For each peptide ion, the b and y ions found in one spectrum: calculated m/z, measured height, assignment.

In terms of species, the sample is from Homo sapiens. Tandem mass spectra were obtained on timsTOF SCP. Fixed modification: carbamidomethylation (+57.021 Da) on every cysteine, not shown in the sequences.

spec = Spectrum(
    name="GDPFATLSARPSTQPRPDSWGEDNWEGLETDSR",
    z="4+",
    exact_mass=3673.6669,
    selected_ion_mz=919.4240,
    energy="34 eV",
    mz_array=[262.151, 377.178, 417.177, 453.712, 478.226, 488.214, 546.751, 589.262, 607.268, 661.286, 702.346, 720.352, 777.374, 789.378, 906.416, 1200.601, 1292.097],
    intensity_array=[15, 90, 54, 62, 46, 45, 57, 52, 100, 40, 52, 32, 6, 5, 42, 53, 9],
    annotation=["y2", "y3", "b4", "y8(2+)", "y4", "b5", "y9(2+)", "b6", "y5", "y11(2+)", "b7", "y6", "y7", "b8", "y8", "b12", "b24(2+)"]
)

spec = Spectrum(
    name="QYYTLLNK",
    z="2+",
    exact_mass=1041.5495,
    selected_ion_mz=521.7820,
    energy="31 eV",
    mz_array=[261.156, 292.129, 374.240, 455.193, 487.324, 588.372, 669.324, 751.435, 914.498],
    intensity_array=[31, 33, 46, 24, 100, 41, 14, 35, 20],
    annotation=["y2", "b2", "y3", "b3", "y4", "y5", "b5", "y6", "y7"]
)

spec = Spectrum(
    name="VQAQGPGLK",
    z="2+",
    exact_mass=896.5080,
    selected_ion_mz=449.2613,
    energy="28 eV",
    mz_array=[260.197, 299.171, 317.218, 414.271, 471.293, 484.251, 599.351, 638.326, 670.388, 798.447],
    intensity_array=[34, 43, 27, 41, 100, 31, 36, 36, 94, 22],
    annotation=["y2", "b3", "y3", "y4", "y5", "b5", "y6", "b7", "y7", "y8"]
)

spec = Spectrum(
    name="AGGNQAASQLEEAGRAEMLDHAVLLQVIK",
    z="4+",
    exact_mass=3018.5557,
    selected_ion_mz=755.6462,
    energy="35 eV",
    mz_array=[300.130, 359.265, 499.226, 510.832, 570.263, 713.492, 997.049, 1027.480, 1104.509],
    intensity_array=[100, 66, 50, 71, 23, 26, 89, 62, 53],
    annotation=["b4", "y3", "b6", "y9(2+)", "b7", "y6", "y18(2+)", "b11", "b22(2+)"]
)

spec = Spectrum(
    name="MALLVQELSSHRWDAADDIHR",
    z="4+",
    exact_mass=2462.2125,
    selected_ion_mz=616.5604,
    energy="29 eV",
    mz_array=[425.262, 429.253, 540.289, 655.316, 696.332, 783.364, 785.423, 797.390, 839.906, 904.427, 968.456, 1017.991, 1074.533],
    intensity_array=[63, 59, 68, 25, 81, 57, 55, 99, 84, 100, 66, 50, 80],
    annotation=["y3", "b4", "y4", "y5", "y11(2+)", "y13(2+)", "b7", "y7", "y14(2+)", "y15(2+)", "y16(2+)", "y17(2+)", "y18(2+)"]
)

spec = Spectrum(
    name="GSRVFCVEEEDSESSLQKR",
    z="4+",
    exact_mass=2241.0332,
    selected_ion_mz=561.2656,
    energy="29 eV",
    mz_array=[354.168, 400.230, 431.272, 467.751, 544.357, 547.299, 589.786, 631.389, 654.307, 707.329, 718.421, 718.829, 768.363, 806.398, 847.463, 934.495, 935.440, 1049.497, 1049.522, 1064.483],
    intensity_array=[80, 49, 69, 21, 21, 64, 100, 61, 78, 35, 77, 50, 77, 30, 71, 8, 48, 43, 34, 37],
    annotation=["b6(2+)", "b4", "y3", "y8(2+)", "y4", "b5", "y10(2+)", "y5", "y11(2+)", "b6", "y6", "y12(2+)", "y13(2+)", "b7", "y7", "y8", "b8", "y17(2+)", "y9", "b9"]
)

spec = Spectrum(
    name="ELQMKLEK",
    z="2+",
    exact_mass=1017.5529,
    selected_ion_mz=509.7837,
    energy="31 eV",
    mz_array=[243.134, 371.193, 389.239, 502.233, 517.334, 630.328, 648.375, 743.412, 776.433, 889.518],
    intensity_array=[87, 40, 100, 29, 52, 73, 94, 31, 42, 38],
    annotation=["b2", "b3", "y3", "b4", "y4", "b5", "y5", "b6", "y6", "y7"]
)

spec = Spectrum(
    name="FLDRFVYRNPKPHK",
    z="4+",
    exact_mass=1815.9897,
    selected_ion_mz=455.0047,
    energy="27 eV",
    mz_array=[261.160, 303.690, 381.224, 471.248, 509.319, 520.293, 532.288, 606.320, 778.425],
    intensity_array=[51, 75, 91, 100, 47, 51, 49, 55, 37],
    annotation=["b2", "y5(2+)", "y3", "b7(2+)", "y4", "y8(2+)", "b4", "b9(2+)", "b6"]
)

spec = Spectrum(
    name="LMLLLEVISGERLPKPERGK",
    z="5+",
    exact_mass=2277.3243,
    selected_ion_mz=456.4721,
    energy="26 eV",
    mz_array=[471.300, 586.331, 677.383, 733.926, 734.434, 811.478, 847.981],
    intensity_array=[52, 14, 100, 91, 75, 60, 87],
    annotation=["b4", "y5", "y12(2+)", "y13(2+)", "b13(2+)", "y7", "y15(2+)"]
)

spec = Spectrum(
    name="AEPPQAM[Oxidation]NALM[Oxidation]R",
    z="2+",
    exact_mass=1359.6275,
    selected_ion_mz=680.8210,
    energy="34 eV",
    mz_array=[322.154, 395.193, 435.238, 506.276, 523.251, 594.288, 620.318, 767.354, 838.391, 966.450, 1063.502],
    intensity_array=[87, 46, 40, 94, 88, 64, 62, 77, 100, 84, 50],
    annotation=["y2", "b4", "y3", "y4", "b5", "b6", "y5", "y6", "y7", "y8", "y9"]
)